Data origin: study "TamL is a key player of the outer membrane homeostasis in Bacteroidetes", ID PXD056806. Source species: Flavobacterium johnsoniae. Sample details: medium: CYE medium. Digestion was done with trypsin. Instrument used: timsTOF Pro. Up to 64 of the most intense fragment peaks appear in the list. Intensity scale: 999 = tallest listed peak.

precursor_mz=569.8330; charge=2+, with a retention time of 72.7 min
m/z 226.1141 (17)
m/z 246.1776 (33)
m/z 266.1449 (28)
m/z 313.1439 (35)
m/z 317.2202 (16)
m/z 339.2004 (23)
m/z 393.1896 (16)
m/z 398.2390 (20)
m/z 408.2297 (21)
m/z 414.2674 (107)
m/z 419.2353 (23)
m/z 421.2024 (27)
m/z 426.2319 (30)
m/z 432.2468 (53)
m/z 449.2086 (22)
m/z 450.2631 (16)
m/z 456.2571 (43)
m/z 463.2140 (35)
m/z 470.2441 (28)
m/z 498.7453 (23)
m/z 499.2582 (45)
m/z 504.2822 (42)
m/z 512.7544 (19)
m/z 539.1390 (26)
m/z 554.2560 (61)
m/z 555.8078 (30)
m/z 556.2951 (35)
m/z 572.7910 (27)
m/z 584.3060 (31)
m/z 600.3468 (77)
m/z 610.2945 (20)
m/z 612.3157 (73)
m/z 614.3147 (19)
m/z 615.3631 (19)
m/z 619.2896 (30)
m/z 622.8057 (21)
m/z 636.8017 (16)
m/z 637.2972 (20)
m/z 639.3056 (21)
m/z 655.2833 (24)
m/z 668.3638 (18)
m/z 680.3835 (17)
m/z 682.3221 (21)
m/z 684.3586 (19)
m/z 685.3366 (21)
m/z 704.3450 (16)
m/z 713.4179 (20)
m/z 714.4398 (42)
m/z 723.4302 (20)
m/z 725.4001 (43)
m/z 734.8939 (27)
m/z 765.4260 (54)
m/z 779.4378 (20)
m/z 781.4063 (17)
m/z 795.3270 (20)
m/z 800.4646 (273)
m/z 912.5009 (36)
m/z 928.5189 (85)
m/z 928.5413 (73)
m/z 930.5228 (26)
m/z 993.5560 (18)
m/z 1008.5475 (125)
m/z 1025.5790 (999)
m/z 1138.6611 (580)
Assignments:
ion	m/z
y9	1025.5790
prec	1138.6611
y7	800.4646
y9-NH3	1008.5475
y4	414.2674
y8	928.5189
y5	600.3468
y8-NH3 2+	456.2571
b6	725.4001
y9-H2O 2+	504.2822
y2	246.1776
b4	426.2319
b3	339.2004
b4-H2O	408.2297
a4	398.2390
y6	713.4179
y3	317.2202
Ranking:
- IPQSLWPAVK: 0.99
Matched intensity: 66%
Cleavages seen: 8 of 9
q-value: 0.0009
Precursor neutral mass: 1137.651 Da